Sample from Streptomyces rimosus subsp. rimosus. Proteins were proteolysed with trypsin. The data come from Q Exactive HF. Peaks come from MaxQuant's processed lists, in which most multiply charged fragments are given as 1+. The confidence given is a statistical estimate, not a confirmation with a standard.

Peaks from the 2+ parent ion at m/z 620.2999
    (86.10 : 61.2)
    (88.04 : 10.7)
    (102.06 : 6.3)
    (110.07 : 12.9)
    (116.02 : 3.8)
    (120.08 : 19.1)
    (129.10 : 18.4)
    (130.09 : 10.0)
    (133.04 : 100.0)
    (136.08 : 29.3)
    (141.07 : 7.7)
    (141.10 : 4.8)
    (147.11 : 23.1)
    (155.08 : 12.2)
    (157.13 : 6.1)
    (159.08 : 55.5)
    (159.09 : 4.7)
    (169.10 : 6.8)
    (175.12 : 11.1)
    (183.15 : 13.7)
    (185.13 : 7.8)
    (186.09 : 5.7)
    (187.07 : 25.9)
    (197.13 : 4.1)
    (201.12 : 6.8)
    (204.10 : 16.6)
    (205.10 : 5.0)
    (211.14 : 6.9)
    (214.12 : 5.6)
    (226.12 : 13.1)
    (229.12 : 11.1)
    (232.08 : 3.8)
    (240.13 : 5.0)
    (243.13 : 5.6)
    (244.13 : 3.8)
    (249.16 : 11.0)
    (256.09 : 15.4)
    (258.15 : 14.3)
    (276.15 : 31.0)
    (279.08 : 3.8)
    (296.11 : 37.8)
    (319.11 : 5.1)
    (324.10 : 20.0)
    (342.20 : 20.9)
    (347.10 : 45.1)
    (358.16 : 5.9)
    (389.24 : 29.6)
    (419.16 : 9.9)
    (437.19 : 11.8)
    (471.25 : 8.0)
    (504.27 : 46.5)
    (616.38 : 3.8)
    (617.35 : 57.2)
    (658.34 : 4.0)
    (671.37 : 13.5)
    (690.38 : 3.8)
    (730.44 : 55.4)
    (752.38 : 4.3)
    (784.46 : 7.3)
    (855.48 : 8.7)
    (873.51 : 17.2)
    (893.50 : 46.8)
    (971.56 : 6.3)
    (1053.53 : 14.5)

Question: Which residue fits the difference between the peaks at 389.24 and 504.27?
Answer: Delta = 115.03; match: aspartate (D) (residue mass 115.03).

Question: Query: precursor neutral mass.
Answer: M = (m/z − 1.00728) × 2 = 1238.585 Da.

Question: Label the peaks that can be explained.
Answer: y1 147.11, y2 276.15, y3 389.24, y4 504.27, y5 617.35, y6 730.44, y7 893.50, y8 1053.53, b2 187.07, b3 347.10, y1-H2O 129.10, y1-NH3 130.09, y2-H2O 258.15, a1 88.04, a2 159.08, a3 319.11, int LD-CO 201.12, int LD 229.12, int AC[Carbamidomethyl] 232.08, int LE 243.13, int C[Carbamidomethyl]Y-CO 296.11, int C[Carbamidomethyl]Y 324.10, int ILD 342.20, int DLE 358.16, int C[Carbamidomethyl]YI 437.19, int LDLE 471.25, imm L/I 86.10, imm E 102.06, imm C(cam) 133.04, imm Y 136.08

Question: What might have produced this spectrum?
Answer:
- DAC[Carbamidomethyl]YILDLEK: near certain

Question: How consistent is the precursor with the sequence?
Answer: The computed m/z is 620.2999; the error is therefore 0.0 ppm.

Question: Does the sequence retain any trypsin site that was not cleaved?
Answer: No missed cleavages.

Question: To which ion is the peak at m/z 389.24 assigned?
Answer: What appears at m/z 389.24 is y3, namely the last 3 residues (LEK), charge 1+.

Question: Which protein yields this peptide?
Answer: Peptidase M48 domain-containing protein (SRIMR7_27210, A0ABY3Z8P2), residues 86 to 95.